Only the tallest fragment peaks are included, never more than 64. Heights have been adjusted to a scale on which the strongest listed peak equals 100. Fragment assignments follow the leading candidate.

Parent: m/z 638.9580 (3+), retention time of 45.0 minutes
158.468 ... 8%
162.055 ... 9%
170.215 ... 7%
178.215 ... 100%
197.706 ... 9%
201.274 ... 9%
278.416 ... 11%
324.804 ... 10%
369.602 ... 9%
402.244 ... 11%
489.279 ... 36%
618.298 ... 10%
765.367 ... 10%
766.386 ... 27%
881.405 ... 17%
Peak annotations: 402.244 y3 | 489.279 y4 | 766.386 y6 | 881.405 y7
Best candidate: AAGK[GG]GYENEDNYSNIR
Confidence: 90%
Mods: a diglycine remnant of ubiquitin on K4
Chemical formula: C79H119N25O31
Explained intensity: 32%
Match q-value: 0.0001
Source protein: Phosphatidylinositol-3,5-bisphosphate 3-phosphatase MTMR6 (MTMR6, Q9Y217)
Protein's organism: Homo sapiens
Observed mass: 1913.852 Da
Residues whose order the peaks leave open: A1-E9, N11-Y12, N14-R16

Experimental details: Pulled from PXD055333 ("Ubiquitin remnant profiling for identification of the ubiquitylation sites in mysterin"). The sample was prepared from Homo sapiens. Sample conditions: strain: HEK293T; material: cells; genotype: mysterin RING finger mutant (H4014N) overexpression; extract: K-ε-GG ubiquitin remnant peptide enrichment. The enzyme used for digestion was trypsin. Measured on Orbitrap Fusion Lumos (HCD).